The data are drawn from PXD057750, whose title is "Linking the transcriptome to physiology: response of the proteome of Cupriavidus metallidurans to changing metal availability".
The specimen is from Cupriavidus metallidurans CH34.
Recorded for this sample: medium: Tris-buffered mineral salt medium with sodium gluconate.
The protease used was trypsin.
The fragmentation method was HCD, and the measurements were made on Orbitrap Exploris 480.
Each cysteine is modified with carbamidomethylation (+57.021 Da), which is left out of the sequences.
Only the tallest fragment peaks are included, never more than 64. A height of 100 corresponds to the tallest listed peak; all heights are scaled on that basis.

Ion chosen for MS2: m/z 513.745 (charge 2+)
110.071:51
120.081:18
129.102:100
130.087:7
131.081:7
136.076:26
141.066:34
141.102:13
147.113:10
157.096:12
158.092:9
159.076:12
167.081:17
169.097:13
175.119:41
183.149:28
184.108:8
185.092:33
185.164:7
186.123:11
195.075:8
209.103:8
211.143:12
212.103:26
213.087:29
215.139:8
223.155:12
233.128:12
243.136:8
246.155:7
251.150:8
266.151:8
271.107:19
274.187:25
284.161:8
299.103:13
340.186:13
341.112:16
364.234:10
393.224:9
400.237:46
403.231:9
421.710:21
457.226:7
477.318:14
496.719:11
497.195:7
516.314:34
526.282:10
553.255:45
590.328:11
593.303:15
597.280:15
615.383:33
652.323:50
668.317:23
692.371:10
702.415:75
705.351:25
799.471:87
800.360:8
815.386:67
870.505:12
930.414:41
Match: NPYVCFAR
Reliability: 99%
Modified residues: only the fixed ones
Elemental formula: C46H67N13O12S
Calculated mass: 1025.4753 Da
Intensity explained: 22%
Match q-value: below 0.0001
From protein: UDP-3-O-acylglucosamine N-acyltransferase (lpxD, Q1LNE8)
Location: 85-92
Organism: Cupriavidus metallidurans
Fragment ions: 815.39 y6 | 652.32 y5 | 553.26 y4 | 175.12 y1 | 136.08 immonium Y | 212.10 b2 | 120.08 immonium F | 393.22 y3 | 158.09 y1-NH3 | 195.08 b2-NH3 | 184.11 a2 | 246.16 y2